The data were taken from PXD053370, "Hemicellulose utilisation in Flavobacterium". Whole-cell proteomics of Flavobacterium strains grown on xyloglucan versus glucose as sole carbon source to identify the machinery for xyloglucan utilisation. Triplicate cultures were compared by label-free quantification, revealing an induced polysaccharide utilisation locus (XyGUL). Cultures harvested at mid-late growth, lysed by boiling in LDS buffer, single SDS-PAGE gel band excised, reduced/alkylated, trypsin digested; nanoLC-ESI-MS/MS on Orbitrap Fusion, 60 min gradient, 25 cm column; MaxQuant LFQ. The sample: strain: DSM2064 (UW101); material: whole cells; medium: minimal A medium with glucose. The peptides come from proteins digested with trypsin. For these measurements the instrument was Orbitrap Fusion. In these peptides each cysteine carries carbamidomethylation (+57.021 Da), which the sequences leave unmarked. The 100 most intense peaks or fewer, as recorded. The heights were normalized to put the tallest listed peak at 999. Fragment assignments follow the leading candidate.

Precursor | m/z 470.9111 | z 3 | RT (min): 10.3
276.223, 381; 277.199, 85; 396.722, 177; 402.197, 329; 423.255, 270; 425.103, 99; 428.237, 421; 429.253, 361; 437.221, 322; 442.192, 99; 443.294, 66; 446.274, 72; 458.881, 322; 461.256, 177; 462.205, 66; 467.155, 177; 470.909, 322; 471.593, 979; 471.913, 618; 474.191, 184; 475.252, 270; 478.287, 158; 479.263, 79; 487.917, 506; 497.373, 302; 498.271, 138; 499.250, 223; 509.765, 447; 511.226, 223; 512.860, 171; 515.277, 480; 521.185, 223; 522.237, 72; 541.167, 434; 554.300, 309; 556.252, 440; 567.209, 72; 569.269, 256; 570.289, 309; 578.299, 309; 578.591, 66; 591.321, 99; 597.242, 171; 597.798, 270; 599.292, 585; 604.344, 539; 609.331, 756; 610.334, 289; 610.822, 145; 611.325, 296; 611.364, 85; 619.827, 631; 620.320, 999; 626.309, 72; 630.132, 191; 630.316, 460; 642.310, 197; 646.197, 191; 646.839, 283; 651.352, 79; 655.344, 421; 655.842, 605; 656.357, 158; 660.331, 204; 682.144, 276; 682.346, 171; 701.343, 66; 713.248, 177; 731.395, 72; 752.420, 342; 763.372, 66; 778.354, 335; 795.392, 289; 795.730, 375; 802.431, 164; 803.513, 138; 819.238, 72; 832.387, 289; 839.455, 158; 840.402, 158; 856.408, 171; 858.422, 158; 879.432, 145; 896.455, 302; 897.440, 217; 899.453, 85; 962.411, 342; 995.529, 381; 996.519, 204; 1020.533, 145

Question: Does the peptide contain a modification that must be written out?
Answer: None.

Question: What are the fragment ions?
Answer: y4+ at 446.274 | y5+ at 609.331 | y7+ at 795.392 | y8+ at 896.455 | y9+ at 995.529 | y9++ at 498.271 | y11++ at 619.827 | y12++ at 655.344 | b5+ at 515.277 | y4-NH3+ at 429.253 | y8-NH3+ at 879.432 | y11-H2O++ at 610.822 | y12-NH3++ at 646.839 | b6-NH3+ at 599.292 | y5+ iso1 at 610.334 | y12++ iso1 at 655.842

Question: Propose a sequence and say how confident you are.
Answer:
1. TADKVTGEYNGKK: secure

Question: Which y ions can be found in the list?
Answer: y4, y5, y7, y8, y9, y11 and y12.

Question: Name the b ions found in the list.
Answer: b5.